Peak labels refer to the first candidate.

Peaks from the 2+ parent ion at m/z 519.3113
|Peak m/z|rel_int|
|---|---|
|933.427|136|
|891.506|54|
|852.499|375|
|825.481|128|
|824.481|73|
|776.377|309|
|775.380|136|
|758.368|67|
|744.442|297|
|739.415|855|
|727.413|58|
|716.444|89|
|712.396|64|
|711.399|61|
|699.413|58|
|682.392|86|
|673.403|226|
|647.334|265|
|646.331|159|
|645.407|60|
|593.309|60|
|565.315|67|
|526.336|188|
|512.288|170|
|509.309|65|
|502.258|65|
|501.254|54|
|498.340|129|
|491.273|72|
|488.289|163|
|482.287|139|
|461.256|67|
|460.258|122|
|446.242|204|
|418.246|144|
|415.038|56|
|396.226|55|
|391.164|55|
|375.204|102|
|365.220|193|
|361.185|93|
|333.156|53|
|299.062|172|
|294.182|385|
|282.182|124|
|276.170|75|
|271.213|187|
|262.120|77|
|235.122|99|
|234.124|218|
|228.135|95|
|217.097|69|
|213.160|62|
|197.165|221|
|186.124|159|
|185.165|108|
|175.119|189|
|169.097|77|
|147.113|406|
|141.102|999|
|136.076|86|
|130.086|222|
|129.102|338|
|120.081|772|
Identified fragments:
y1: 147.11
y2: 294.18
y3: 365.22
y4: 512.29
y6: 682.39
y7: 739.42
y8: 852.50
b5: 526.34
b6: 673.40
b7: 744.44
b8: 891.51
y1-H2O: 129.10
y1-NH3: 130.09
y2-H2O: 276.17
b2-NH3: 282.18
b4-NH3: 396.23
b5-NH3: 509.31
b7-NH3: 727.41
a2: 271.21
a5: 498.34
a6: 645.41
a7: 716.44
int IGG: 228.14
int GGIF: 375.20
immonium F: 120.08
Hits:
1) K(cam)IGGIFAFK: moderate
2) (cam)-KIGGIFAFK: very low
These differ only in where the modification sits.
Protein match: Sterol carrier protein 2 (Scp2, P32020); Residues: 454-462; Species: Mus musculus

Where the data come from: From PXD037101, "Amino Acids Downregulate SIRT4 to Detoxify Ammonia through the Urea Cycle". This one is from Mus musculus. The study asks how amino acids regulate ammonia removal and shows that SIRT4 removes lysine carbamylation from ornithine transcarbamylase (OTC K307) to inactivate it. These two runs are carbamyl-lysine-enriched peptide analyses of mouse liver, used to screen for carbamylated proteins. Proteolysis was carried out with trypsin. How were the spectra acquired? On Orbitrap Fusion Lumos, using HCD.